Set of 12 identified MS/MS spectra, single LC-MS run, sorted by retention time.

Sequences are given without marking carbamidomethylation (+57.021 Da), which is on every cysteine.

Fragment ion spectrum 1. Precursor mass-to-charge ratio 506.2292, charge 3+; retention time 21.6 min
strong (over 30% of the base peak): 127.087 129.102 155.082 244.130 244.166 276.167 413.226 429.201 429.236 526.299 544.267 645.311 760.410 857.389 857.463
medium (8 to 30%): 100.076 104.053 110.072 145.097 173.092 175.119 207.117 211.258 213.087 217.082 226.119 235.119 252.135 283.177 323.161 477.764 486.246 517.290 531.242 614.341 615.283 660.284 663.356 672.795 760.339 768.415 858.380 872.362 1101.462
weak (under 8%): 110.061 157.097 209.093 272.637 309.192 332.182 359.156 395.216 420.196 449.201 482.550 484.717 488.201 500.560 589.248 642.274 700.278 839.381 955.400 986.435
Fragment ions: 175.119 (y1 +R) | 276.167 (y2 +T) | 413.226 (y3 +H) | 207.117 (y3^2+) | 544.267 (y4 +M) | 272.637 (y4^2+) | 645.311 (y5 +T) | 323.161 (y5^2+) | 760.339 (y6 +D) | 857.389 (y7 +P) | 429.201 (y7^2+) | 986.435 (y8 +E) | 1101.462 (y9 +D) | 615.283 (y10^2+ +K) | 672.795 (y11^2+ +D) | 482.550 (y12^3+ +T) | 173.092 (b2 +AT) | 531.242 (b5 +DKD) | 660.284 (b6 +E) | 872.362 (b8 +PD) | 395.216 (y3-H2O) | 839.381 (y7-H2O) | 420.196 (y7-H2O^2+) | 484.717 (y8-H2O^2+) | 155.082 (b2-H2O) | 642.274 (b6-H2O) | 955.400 (b9-H2O) | 145.097 (a2) | 213.087 (PD internal) | 217.082 (TD internal) | 244.130 (DK internal) | 359.156 (DKD internal) | 488.201 (DKDE internal) | 104.053 (imm. M) | 110.072 (imm. H)
Suggested sequence: ATDKDEPDTMHTR
Certainty: very high
Calculated monoisotopic mass: 1515.6624 Da
From protein: Desmocollin-2 (DSC2, Q02487)
Protein positions: 267-279
Organism: Homo sapiens
Observed mass: 1515.666 Da

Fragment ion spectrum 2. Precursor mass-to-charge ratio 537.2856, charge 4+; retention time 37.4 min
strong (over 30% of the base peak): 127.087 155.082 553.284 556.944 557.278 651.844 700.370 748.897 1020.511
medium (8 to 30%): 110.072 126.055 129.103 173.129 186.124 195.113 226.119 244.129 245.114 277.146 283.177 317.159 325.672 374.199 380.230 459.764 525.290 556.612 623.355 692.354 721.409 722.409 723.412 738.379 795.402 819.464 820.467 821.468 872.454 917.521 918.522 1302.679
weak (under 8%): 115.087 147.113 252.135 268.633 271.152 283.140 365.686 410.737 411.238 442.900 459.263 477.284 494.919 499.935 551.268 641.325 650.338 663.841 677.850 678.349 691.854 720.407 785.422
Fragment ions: 147.113 (y1 +K) | 641.325 (y6) | 738.379 (y7 +P) | 795.402 (y8 +G) | 1020.511 (y10 +PQ) | 1302.679 (y13 +PGK) | 651.844 (y13^2+) | 700.370 (y14^2+ +P) | 748.897 (y15^2+ +P) | 271.152 (b2 +NR) | 553.284 (b5 +PQG) | 277.146 (b5^2+) | 650.338 (b6 +P) | 325.672 (b6^2+) | 374.199 (b7^2+ +P) | 129.103 (y1-H2O) | 244.129 (y2-H2O) | 245.114 (y2-NH3) | 691.854 (y14-NH3^2+) | 268.633 (b5-NH3^2+) | 317.159 (b6-NH3^2+) | 365.686 (b7-NH3^2+) | 525.290 (a5) | 252.135 (GPP internal) | 283.140 (PQG internal) | 283.177 (PGK internal) | 380.230 (PPGK internal) | 411.238 (GKPQ internal) | 477.284 (PPPGK internal) | 692.354 (y14-NH3^2+ isotope)
Suggested sequence: NRPQGPPPPGKPQGPPPQGDK
Certainty: very high
Calculated monoisotopic mass: 2145.1079 Da
From protein: Basic salivary proline-rich protein 1 (PRB1, P04280)
Protein positions: 249-269
Organism: Homo sapiens
Observed mass: 2145.113 Da

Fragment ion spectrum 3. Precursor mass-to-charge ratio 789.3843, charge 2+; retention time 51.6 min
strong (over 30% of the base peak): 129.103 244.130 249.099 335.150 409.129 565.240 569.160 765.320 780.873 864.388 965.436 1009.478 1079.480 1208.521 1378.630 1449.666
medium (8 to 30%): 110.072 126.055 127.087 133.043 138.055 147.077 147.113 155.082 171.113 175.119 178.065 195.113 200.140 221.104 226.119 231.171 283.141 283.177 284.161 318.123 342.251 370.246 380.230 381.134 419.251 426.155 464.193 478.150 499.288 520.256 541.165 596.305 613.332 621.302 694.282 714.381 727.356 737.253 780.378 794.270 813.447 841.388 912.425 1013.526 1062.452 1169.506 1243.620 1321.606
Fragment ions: 175.119 (y1 +R) | 335.150 (y2 +C) | 464.193 (y3 +E) | 565.240 (y4 +T) | 694.282 (y5 +E) | 765.320 (y6 +A) | 864.388 (y7 +V) | 965.436 (y8 +T) | 1079.480 (y9 +N) | 1208.521 (y10 +E) | 1321.606 (y11 +L) | 1378.630 (y12 +G) | 1449.666 (y13 +A) | 200.140 (b2 +KA) | 370.246 (b4 +GL) | 499.288 (b5 +E) | 613.332 (b6 +N) | 714.381 (b7 +T) | 813.447 (b8 +V) | 1013.526 (b10 +AE) | 1243.620 (b12 +TE) | 318.123 (y2-NH3) | 1062.452 (y9-NH3) | 596.305 (b6-NH3) | 342.251 (a4) | 780.378 (prec-H2O^2+) | 780.873 (prec-NH3^2+) | 171.113 (GL internal) | 133.043 (imm. C(cam))
Suggested sequence: KAGLENTVAETECR
Certainty: very high
Calculated monoisotopic mass: 1576.7515 Da
From protein: Keratin, type I cytoskeletal 13 (KRT13, P13646)
Protein positions: 342-355
Organism: Homo sapiens
Observed mass: 1576.754 Da

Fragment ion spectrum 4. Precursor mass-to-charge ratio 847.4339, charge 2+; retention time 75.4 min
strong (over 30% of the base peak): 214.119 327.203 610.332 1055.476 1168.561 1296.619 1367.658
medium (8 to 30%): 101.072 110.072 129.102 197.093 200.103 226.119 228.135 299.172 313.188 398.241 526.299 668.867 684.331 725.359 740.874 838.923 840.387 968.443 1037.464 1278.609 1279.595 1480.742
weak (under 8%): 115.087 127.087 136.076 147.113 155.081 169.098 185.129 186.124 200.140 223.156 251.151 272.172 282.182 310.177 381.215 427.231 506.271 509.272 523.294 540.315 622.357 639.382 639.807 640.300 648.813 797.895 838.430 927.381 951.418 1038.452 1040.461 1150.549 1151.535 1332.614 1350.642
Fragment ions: 147.113 (y1 +K) | 310.177 (y2 +Y) | 523.294 (y4 +GR) | 610.332 (y5 +S) | 725.359 (y6 +D) | 840.387 (y7 +D) | 968.443 (y8 +Q) | 1055.476 (y9 +S) | 1168.561 (y10 +L) | 1296.619 (y11 +Q) | 648.813 (y11^2+) | 1367.658 (y12 +A) | 684.331 (y12^2+) | 1480.742 (y13 +I) | 740.874 (y13^2+) | 797.895 (y14^2+ +N) | 214.119 (b2 +VN) | 327.203 (b3 +I) | 398.241 (b4 +A) | 526.299 (b5 +Q) | 639.382 (b6 +L) | 129.102 (y1-H2O) | 506.271 (y4-NH3) | 951.418 (y8-NH3) | 1037.464 (y9-H2O) | 1038.452 (y9-NH3) | 1150.549 (y10-H2O) | 1151.535 (y10-NH3) | 1278.609 (y11-H2O) | 1279.595 (y11-NH3) | 639.807 (y11-H2O^2+) | 640.300 (y11-NH3^2+) | 1350.642 (y12-NH3) | 197.093 (b2-NH3) | 381.215 (b4-NH3) | 509.272 (b5-NH3) | 622.357 (b6-NH3) | 186.124 (a2) | 838.430 (prec-H2O^2+) | 838.923 (prec-NH3^2+) | 185.129 (IA internal) | 200.103 (AQ internal) | 200.140 (NI-CO internal) | 228.135 (NI internal) | 299.172 (NIA internal) | 313.188 (IAQ internal) | 427.231 (NIAQ internal) | 101.072 (imm. Q) | 136.076 (imm. Y)
Suggested sequence: VNIAQLSQDDSGRYK
Certainty: very high
Calculated monoisotopic mass: 1692.8431 Da
From protein: Polymeric immunoglobulin receptor (PIGR, P01833)
Protein positions: 95-109
Organism: Homo sapiens
Observed mass: 1692.853 Da

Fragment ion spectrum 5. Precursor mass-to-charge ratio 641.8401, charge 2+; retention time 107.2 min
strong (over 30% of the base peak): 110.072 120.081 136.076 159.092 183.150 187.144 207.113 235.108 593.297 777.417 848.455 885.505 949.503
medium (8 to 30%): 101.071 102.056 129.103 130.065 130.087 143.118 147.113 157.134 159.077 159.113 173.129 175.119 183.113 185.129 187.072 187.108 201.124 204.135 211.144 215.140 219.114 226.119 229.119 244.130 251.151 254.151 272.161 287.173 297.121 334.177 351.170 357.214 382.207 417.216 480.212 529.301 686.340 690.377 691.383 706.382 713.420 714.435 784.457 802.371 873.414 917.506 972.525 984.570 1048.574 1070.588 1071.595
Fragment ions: 147.113 (y1 +K) | 204.135 (y2 +G) | 351.170 (y3 +M(+15.99)) | 480.212 (y4 +E) | 593.297 (y5 +L) | 706.382 (y6 +L) | 777.417 (y7 +A) | 848.455 (y8 +A) | 949.503 (y9 +T) | 1048.574 (y10 +V) | 235.108 (b2 +AY) | 334.177 (b3 +V) | 690.377 (b7) | 129.103 (y1-H2O) | 130.087 (y1-NH3) | 187.108 (y2-NH3) | 287.173 (y3-CH4SO) | 529.301 (y5-CH4SO) | 713.420 (y7-CH4SO) | 784.457 (y8-CH4SO) | 885.505 (y9-CH4SO) | 984.570 (y10-CH4SO) | 417.216 (b4-H2O) | 207.113 (a2) | 157.134 (AL-CO internal) | 173.129 (VT-CO internal) | 183.113 (VT-H2O internal) | 185.129 (AL internal) | 201.124 (VT internal) | 226.119 (TAA-H2O internal) | 244.130 (TAA internal) | 254.151 (VTA-H2O internal) | 272.161 (VTA internal) | 357.214 (TAAL internal) | 102.056 (imm. E) | 136.076 (imm. Y)
Suggested sequence: AYVTAALLEM(+15.99)GK
Certainty: very high
Calculated monoisotopic mass: 1281.6639 Da
From protein: Alpha-2-macroglobulin-like protein 1 (A2ML1, A8K2U0)
Protein positions: 1099-1110
Organism: Homo sapiens
Observed mass: 1281.666 Da

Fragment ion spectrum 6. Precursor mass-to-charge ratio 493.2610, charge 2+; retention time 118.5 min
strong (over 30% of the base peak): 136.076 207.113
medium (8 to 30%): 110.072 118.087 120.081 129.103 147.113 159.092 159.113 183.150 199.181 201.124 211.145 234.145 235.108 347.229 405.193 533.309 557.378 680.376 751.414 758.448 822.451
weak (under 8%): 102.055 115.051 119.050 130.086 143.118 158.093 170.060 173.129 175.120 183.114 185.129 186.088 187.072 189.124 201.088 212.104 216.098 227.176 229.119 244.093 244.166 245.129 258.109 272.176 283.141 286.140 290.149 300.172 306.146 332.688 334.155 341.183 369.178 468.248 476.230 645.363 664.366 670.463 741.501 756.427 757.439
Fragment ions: 147.113 (y1 +K) | 234.145 (y2 +S) | 347.229 (y3 +L) | 533.309 (y4 +W) | 680.376 (y5 +F) | 751.414 (y6 +A) | 822.451 (y7 +A) | 235.108 (b2 +YA) | 306.146 (b3 +A) | 129.103 (y1-H2O) | 130.086 (y1-NH3) | 207.113 (a2) | 173.129 (LS-CO internal) | 183.114 (LS-H2O internal) | 201.124 (LS internal) | 272.176 (WL-CO internal) | 290.149 (AAF internal) | 300.172 (WL internal) | 334.155 (FW internal) | 405.193 (AFW internal) | 476.230 (AAFW internal) | 120.081 (imm. F) | 136.076 (imm. Y) | 159.092 (imm. W)
Suggested sequence: YAAFWLSK
Certainty: very high
Calculated monoisotopic mass: 984.5069 Da
Observed mass: 984.507 Da

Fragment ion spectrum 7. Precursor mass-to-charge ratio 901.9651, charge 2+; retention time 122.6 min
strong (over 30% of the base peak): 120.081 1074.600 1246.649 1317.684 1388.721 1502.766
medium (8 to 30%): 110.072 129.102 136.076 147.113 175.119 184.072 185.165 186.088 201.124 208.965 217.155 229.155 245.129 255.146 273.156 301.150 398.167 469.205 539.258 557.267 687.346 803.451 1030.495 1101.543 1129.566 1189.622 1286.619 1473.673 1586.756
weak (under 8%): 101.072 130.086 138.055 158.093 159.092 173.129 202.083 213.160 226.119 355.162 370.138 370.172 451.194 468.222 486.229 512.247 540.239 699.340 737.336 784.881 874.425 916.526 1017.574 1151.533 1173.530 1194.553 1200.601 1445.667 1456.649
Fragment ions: 217.155 (y2 +VV) | 803.451 (y7) | 916.526 (y8 +I) | 1017.574 (y9 +T) | 1074.600 (y10 +G) | 1189.622 (y11 +D) | 1246.649 (y12 +G) | 1317.684 (y13 +A) | 1388.721 (y14 +A) | 1502.766 (y15 +N) | 202.083 (b3 +GSG) | 301.150 (b4 +V) | 486.229 (b6 +NA) | 557.267 (b7 +A) | 1473.673 (b16) | 737.336 (b16^2+) | 1586.756 (b17 +L) | 184.072 (b3-H2O) | 398.167 (b5-NH3) | 468.222 (b6-H2O) | 469.205 (b6-NH3) | 539.258 (b7-H2O) | 540.239 (b7-NH3) | 1456.649 (b16-NH3) | 784.881 (b17-H2O^2+) | 273.156 (a4) | 158.093 (NA-CO internal) | 185.165 (LV-CO internal) | 186.088 (NA internal) | 213.160 (LV internal)
Suggested sequence: GSGVNAAGDGTIREGMLVV
Certainty: high
Calculated monoisotopic mass: 1801.8992 Da
From protein: Protein-glutamine gamma-glutamyltransferase K (TGM1, P22735)
Protein positions: 94-112
Organism: Homo sapiens
Observed mass: 1801.916 Da

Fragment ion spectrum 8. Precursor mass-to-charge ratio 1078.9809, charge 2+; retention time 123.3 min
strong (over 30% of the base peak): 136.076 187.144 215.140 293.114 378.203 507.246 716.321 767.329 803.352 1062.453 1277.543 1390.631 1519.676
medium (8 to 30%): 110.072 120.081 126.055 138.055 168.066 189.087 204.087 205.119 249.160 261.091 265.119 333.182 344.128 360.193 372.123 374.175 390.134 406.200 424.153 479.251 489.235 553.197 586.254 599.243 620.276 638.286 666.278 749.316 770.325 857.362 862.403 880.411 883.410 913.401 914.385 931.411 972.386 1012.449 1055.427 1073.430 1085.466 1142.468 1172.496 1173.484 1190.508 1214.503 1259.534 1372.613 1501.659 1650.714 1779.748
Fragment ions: 205.119 (y2 +SV) | 716.321 (y7) | 803.352 (y8 +S) | 931.411 (y9 +Q) | 1062.453 (y10 +M) | 1190.508 (y11 +Q) | 1277.543 (y12 +S) | 1390.631 (y13 +L) | 1519.676 (y14 +E) | 1650.714 (y15 +M) | 1779.748 (y16 +E) | 215.140 (b2 +TL) | 378.203 (b3 +Y) | 507.246 (b4 +E) | 638.286 (b5 +M) | 767.329 (b6 +E) | 880.411 (b7 +L) | 913.401 (y9-H2O) | 914.385 (y9-NH3) | 1172.496 (y11-H2O) | 1173.484 (y11-NH3) | 1259.534 (y12-H2O) | 1372.613 (y13-H2O) | 1501.659 (y14-H2O) | 360.193 (b3-H2O) | 489.235 (b4-H2O) | 620.276 (b5-H2O) | 749.316 (b6-H2O) | 862.403 (b7-H2O) | 187.144 (a2) | 479.251 (a4) | 189.087 (TS internal) | 261.091 (EM internal) | 265.119 (YE-CO internal) | 293.114 (YE internal) | 372.123 (EME-H2O internal) | 374.175 (MEL internal) | 390.134 (EME internal) | 406.200 (LYE internal) | 424.153 (YEM internal) | 553.197 (YEME internal) | 110.072 (imm. H) | 136.076 (imm. Y)
Suggested sequence: TLYEMELSQMQSHASDTSV
Certainty: very high
Calculated monoisotopic mass: 2155.9402 Da
From protein: Keratin, type II cytoskeletal 2 oral (KRT76, Q01546)
Protein positions: 320-338
Organism: Homo sapiens
Observed mass: 2155.947 Da

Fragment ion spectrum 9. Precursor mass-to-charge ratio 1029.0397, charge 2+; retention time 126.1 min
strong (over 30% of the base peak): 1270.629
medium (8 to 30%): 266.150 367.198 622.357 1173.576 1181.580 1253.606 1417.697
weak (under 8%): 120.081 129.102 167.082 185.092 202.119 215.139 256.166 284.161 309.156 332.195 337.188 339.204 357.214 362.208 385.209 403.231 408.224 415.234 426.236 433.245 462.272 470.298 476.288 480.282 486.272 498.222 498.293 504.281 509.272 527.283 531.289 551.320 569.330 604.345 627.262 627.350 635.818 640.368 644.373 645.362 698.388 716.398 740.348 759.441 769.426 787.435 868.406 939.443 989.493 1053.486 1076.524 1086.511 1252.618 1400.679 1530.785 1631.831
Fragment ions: 332.195 (y3 +NKA) | 403.231 (y4 +A) | 531.289 (y5 +Q) | 644.373 (y6 +L) | 989.493 (y9 +SEE) | 1076.524 (y10 +S) | 1173.576 (y11 +P) | 1270.629 (y12 +P) | 635.818 (y12^2+) | 1417.697 (y13 +F) | 1530.785 (y14 +L) | 1631.831 (y15 +T) | 426.236 (b5) | 527.283 (b6 +T) | 640.368 (b7 +L) | 787.435 (b8 +F) | 627.350 (y6-NH3) | 1252.618 (y12-H2O) | 1253.606 (y12-NH3) | 1400.679 (y13-NH3) | 309.156 (b4-H2O) | 408.224 (b5-H2O) | 509.272 (b6-H2O) | 622.357 (b7-H2O) | 769.426 (b8-H2O) | 759.441 (a8) | 167.082 (PS-H2O internal) | 185.092 (PS internal) | 215.139 (TL internal) | 266.150 (PSV-H2O internal) | 284.161 (PSV internal) | 362.208 (TLF internal) | 385.209 (PSVT internal) | 498.222 (PPSSE internal) | 498.293 (PSVTL internal) | 627.262 (PPSSEE internal) | 645.362 (PSVTLF internal) | 120.081 (imm. F)
Suggested sequence: AAPSVTLFPPSSEELQANKA
Certainty: high
Calculated monoisotopic mass: 2056.0477 Da
Observed mass: 2056.065 Da

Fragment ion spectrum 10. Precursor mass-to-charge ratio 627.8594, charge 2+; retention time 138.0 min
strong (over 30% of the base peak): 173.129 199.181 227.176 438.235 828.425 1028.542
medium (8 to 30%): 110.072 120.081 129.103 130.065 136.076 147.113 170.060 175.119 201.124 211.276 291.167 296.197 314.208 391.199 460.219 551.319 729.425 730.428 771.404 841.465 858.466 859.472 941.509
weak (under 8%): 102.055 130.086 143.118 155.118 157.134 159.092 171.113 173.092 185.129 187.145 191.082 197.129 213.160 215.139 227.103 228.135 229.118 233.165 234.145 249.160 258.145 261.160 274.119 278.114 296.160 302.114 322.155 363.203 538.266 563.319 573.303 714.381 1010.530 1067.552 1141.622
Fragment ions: 147.113 (y1 +K) | 234.145 (y2 +S) | 291.167 (y3 +G) | 438.235 (y4 +F) | 551.319 (y5 +L) | 714.381 (y6 +Y) | 771.404 (y7 +G) | 828.425 (y8 +G) | 941.509 (y9 +I) | 1028.542 (y10 +S) | 1141.622 (y11 +L) | 227.176 (b2 +LL) | 314.208 (b3 +S) | 129.103 (y1-H2O) | 130.086 (y1-NH3) | 1010.530 (y10-H2O) | 296.197 (b3-H2O) | 199.181 (a2) | 143.118 (IG-CO internal) | 171.113 (IG internal) | 173.129 (LS-CO internal) | 201.124 (LS internal) | 228.135 (IGG internal) | 233.165 (LF-CO internal) | 258.145 (SIG internal) | 261.160 (LF internal) | 278.114 (GGY internal) | 391.199 (IGGY internal) | 120.081 (imm. F) | 136.076 (imm. Y)
Suggested sequence: LLSIGGYLFGSK
Certainty: very high
Calculated monoisotopic mass: 1253.7020 Da
From protein: Chitinase-3-like protein 2 (CHI3L2, Q15782)
Protein positions: 98-109
Organism: Homo sapiens
Observed mass: 1253.704 Da

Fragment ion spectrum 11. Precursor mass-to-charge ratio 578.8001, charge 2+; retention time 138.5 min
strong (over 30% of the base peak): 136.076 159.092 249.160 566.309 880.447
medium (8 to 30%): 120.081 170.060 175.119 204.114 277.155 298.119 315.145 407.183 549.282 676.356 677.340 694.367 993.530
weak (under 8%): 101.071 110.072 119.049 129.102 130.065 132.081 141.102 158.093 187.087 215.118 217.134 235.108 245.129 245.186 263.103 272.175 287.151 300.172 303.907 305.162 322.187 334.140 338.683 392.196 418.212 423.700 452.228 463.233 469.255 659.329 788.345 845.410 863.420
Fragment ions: 175.119 (y1 +R) | 322.187 (y2 +F) | 469.255 (y3 +F) | 566.309 (y4 +P) | 694.367 (y5 +Q) | 880.447 (y6 +W) | 993.530 (y7 +L) | 277.155 (b2 +YL) | 463.233 (b3 +W) | 158.093 (y1-NH3) | 305.162 (y2-NH3) | 452.228 (y3-NH3) | 549.282 (y4-NH3) | 677.340 (y5-NH3) | 863.420 (y6-NH3) | 249.160 (a2) | 217.134 (PF-CO internal) | 245.129 (PF internal) | 272.175 (LW-CO internal) | 287.151 (WQ-CO internal) | 300.172 (LW internal) | 315.145 (WQ internal) | 392.196 (PFF internal) | 101.071 (imm. Q) | 120.081 (imm. F) | 136.076 (imm. Y) | 159.092 (imm. W)
Suggested sequence: YLWQPFFR
Certainty: very high
Calculated monoisotopic mass: 1155.5866 Da
From protein: Protein Niban 1 (NIBAN1, Q9BZQ8)
Protein positions: 165-172
Organism: Homo sapiens
Observed mass: 1155.586 Da

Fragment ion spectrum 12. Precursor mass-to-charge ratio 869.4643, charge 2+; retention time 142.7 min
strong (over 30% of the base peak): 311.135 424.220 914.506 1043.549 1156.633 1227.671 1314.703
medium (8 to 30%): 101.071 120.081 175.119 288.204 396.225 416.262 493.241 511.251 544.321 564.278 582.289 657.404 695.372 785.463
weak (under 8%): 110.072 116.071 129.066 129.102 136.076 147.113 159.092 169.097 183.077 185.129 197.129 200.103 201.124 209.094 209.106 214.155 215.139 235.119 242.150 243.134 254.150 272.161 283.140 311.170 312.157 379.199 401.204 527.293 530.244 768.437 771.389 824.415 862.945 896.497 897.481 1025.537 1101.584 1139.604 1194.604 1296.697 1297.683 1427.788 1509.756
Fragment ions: 175.119 (y1 +R) | 288.204 (y2 +I) | 416.262 (y3 +Q) | 544.321 (y4 +Q) | 657.404 (y5 +L) | 785.463 (y6 +Q) | 914.506 (y7 +E) | 1043.549 (y8 +E) | 1156.633 (y9 +L) | 1227.671 (y10 +A) | 1314.703 (y11 +S) | 1427.788 (y12 +I) | 183.077 (b2 +(-17.03)-QA) | 311.135 (b3 +Q) | 424.220 (b4 +I) | 511.251 (b5 +S) | 582.289 (b6 +A) | 695.372 (b7 +L) | 824.415 (b8 +E) | 1194.604 (b11 +EQL) | 527.293 (y4-NH3) | 768.437 (y6-NH3) | 896.497 (y7-H2O) | 897.481 (y7-NH3) | 1025.537 (y8-H2O) | 1139.604 (y9-NH3) | 1296.697 (y11-H2O) | 1297.683 (y11-NH3) | 493.241 (b5-H2O) | 564.278 (b6-H2O) | 283.140 (a3) | 396.225 (a4) | 185.129 (AL internal) | 200.103 (AQ internal) | 201.124 (IS internal) | 214.155 (QI-CO internal) | 215.139 (LE-CO internal) | 242.150 (QI internal) | 243.134 (LE internal) | 254.150 (ISA-H2O internal) | 272.161 (ISA internal) | 401.204 (SALE internal) | 101.071 (imm. Q)
Suggested sequence: (-17.03)-QAQISALEEQLQQIR
Certainty: very high
Calculated monoisotopic mass: 1736.9057 Da
From protein: Keratin, type I cytoskeletal 10 (KRT10, P13645)
Protein positions: 408-422
Organism: Homo sapiens
Observed mass: 1736.914 Da

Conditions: Source organism: Homo sapiens. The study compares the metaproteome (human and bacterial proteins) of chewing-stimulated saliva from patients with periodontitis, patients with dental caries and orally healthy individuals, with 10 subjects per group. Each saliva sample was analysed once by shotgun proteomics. Conditions of this sample: material: stimulated saliva; extract: LysC and trypsin digest; method: nano-LC C18 reversed phase, Q Exactive HF, top12 DDA HCD. The fragmentation method was HCD.